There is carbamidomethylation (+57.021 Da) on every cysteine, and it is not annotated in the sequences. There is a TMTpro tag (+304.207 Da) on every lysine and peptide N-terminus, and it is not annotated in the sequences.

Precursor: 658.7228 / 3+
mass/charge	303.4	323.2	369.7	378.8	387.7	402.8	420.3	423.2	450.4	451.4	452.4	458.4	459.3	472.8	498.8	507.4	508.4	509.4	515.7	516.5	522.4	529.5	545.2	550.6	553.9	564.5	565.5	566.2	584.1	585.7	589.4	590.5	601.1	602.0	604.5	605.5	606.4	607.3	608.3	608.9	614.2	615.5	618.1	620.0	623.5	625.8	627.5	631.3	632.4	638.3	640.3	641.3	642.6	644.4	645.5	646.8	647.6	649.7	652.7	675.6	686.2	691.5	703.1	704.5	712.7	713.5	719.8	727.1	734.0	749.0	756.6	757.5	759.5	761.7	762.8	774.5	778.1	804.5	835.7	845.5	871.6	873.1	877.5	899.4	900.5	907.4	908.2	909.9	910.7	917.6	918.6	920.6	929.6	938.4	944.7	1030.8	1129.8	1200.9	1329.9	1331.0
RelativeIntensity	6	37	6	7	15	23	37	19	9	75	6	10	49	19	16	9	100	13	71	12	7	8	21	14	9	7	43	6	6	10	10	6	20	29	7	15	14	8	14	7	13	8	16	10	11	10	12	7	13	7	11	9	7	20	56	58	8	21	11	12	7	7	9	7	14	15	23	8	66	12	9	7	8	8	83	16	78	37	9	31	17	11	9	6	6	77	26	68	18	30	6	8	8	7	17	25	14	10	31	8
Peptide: DAIAELIVAEHGK
Confidence in the match: confident
Other contenders: none
PTMs: only the fixed ones
Calculated monoisotopic mass: 1973.1443 Da
Explained intensity: 52%
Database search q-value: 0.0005
Organism: Streptomyces venezuelae
Residues the ladder does not order: A2-I3
Explained peaks: 323.2 y3²⁺, 420.3 b1, 450.4 b6-H2O²⁺, 451.4 y1, 452.4 y1 13C, 459.3 b6²⁺, 472.8 y6²⁺, 508.4 y2, 509.4 y2 13C, 515.7 b7²⁺, 529.5 y7²⁺, 565.5 b8²⁺, 601.1 b9²⁺, 604.5 b3, 645.5 y3, 675.6 b4, 686.2 y10²⁺, 734.0 b11²⁺, 762.8 b12²⁺, 774.5 y4, 778.1 y12²⁺, 804.5 b5, 845.5 y5, 917.6 b6, 918.6 b6 13C, 944.7 y6, 1030.8 b7, 1129.8 b8, 1200.9 b9, 1329.9 b10, 1331.0 b10 13C

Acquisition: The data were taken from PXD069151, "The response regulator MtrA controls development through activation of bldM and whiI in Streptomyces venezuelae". The sample was obtained from Streptomyces venezuelae. Experimental condition: strain: NRRL B-65442; material: mycelium from agar colonies; time: 5 days; mixed channels: wild type and mtrA deletion, each on MYM agar and R2YE agar; genome: NZ_CP018074.1. Enzymatic digestion was performed using trypsin. The instrument was Orbitrap Eclipse, and the fragmentation method was CID. Fragment masses are of low resolution, good to about 0.5 m/z.